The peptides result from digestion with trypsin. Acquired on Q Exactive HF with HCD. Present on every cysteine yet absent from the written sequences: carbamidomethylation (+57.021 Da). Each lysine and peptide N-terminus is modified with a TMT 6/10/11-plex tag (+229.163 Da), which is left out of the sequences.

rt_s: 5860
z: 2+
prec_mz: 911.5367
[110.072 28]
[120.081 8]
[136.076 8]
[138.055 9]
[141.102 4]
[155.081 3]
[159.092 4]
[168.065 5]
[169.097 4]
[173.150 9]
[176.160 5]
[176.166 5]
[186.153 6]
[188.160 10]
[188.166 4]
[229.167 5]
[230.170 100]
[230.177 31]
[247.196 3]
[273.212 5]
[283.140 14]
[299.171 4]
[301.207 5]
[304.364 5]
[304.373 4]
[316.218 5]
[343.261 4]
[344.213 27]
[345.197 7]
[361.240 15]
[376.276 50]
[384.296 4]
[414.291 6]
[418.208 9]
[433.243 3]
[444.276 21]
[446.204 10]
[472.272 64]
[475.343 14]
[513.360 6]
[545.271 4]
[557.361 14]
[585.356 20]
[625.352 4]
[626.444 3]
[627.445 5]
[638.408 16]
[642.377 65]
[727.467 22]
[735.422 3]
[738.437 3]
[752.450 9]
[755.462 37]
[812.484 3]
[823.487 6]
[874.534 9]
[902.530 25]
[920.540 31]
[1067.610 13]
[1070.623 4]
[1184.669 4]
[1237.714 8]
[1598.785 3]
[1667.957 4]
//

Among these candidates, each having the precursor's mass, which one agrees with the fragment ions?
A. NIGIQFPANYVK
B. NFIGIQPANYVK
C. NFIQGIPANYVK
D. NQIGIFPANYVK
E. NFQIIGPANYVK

(D)
The counts of b and y ions that match are 12 for A, 10 for B, 10 for C, 16 for D and 10 for E.

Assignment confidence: high
Annotated peaks: y1 (376.276), y2 (475.343), y3 (638.408), y4 (752.450), y5 (823.487), y6 (920.540), y7 (1067.610), y9 (1237.714), b1 (344.213), b2 (472.272), b3 (585.356), b4 (642.377), b5 (755.462), b6 (902.530), b8 (1070.623), b9 (1184.669), y4-NH3 (735.422), b4-NH3 (625.352), b5-NH3 (738.437), a1 (316.218), a2 (444.276), a3 (557.361), a5 (727.467), a6 (874.534), PA-CO internal (141.102), PA internal (169.097), PAN internal (283.140), QIG internal (299.171), PANY internal (446.204), PANYV internal (545.271), imm(F) (120.081), imm(Y) (136.076), cleaved tag (230.170)